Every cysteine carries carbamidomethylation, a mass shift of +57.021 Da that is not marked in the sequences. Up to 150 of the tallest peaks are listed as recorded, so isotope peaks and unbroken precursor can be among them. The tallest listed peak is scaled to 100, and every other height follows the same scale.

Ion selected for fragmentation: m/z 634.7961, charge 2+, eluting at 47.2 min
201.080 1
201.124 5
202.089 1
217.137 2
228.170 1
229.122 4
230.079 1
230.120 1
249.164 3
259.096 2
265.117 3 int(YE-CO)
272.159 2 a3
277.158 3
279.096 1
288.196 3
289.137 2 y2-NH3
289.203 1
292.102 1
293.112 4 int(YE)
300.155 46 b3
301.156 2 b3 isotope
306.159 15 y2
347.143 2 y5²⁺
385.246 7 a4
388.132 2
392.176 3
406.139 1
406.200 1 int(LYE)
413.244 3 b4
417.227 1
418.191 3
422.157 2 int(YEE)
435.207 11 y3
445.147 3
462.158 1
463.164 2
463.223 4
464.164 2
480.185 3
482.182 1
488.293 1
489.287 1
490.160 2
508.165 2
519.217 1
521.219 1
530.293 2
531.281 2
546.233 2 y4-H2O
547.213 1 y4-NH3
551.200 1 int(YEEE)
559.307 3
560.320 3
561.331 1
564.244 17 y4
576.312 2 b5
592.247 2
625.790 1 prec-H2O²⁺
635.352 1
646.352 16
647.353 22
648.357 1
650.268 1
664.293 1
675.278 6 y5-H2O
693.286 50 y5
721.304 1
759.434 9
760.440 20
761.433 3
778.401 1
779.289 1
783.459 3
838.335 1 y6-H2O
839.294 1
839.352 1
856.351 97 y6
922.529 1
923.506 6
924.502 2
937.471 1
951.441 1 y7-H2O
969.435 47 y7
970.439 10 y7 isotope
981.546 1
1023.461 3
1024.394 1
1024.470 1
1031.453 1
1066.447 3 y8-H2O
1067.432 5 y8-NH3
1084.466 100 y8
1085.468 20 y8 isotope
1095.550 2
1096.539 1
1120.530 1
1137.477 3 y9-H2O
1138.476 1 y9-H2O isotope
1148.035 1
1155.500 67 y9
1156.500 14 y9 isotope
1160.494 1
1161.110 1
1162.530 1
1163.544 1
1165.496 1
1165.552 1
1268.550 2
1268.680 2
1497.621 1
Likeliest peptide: IADLYEEEMR
Posterior probability: 99%
Calculated monoisotopic mass: 1267.5755 Da | Cleavages seen: 8 of 9 | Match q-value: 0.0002 | Neutral mass: 1267.578 Da | Order not fixed by the main ion series: M9-R10

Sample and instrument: This one is from Oncorhynchus mykiss. Sample conditions: material: posterior intestinal mucosa; treatment: Yersinia ruckeri biotype 2 (A7959-11) bath exposure; time: 3 days post exposure; extract: FASP tryptic digest. The protease here was trypsin. The mass spectrometer used for acquisition was TripleTOF 5600.